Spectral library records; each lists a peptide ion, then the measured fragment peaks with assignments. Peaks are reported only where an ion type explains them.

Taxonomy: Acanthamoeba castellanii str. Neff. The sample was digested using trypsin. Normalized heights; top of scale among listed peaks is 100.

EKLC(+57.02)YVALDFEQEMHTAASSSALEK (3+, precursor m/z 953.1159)
101.072 -- 5 (imm Q)
110.072 -- 6 (imm H)
120.081 -- 4 (imm F)
129.102 -- 24 (y1-H2O+)
130.087 -- 4 (y1-NH3+)
136.076 -- 9 (imm Y)
147.113 -- 9 (y1+)
240.134 -- 26 (b2-H2O+)
258.144 -- 14 (b2+)
274.124 -- 5 (internal-LC(+57.02))
276.156 -- 7 (y2+)
353.218 -- 6 (b3-H2O+)
371.228 -- 18 (b3+)
389.242 -- 5 (y3+)
423.170 -- 4 (internal-C(+57.02)YV)
437.188 -- 5 (internal-LC(+57.02)Y)
531.258 -- 4 (b4+)
676.317 -- 4 (b5-H2O+)
694.320 -- 4 (b5+)
721.375 -- 7 (y7+)
775.385 -- 6 (b6-H2O+)
792.410 -- 8 (y8+)
793.402 -- 6 (b6+)
863.448 -- 14 (y9+)
964.495 -- 22 (y10+)
1074.513 -- 4 (b9-H2O+)
1101.561 -- 18 (y11+)
1164.042 -- 4 (y21++)
1232.596 -- 9 (y12+)
1361.638 -- 4 (y13+)
1489.692 -- 5 (y14+)
1765.802 -- 21 (y16+)
1880.838 -- 25 (y17+)
1993.914 -- 21 (y18+)
2046.933 -- 10 (y19-H2O+)
2064.947 -- 64 (y19+)
2164.016 -- 37 (y20+)
2327.075 -- 29 (y21+)
2469.095 -- 16 (b22+)
2487.101 -- 23 (y22+)
2857.336 -- 100 (parent+)
Probability correct: 99%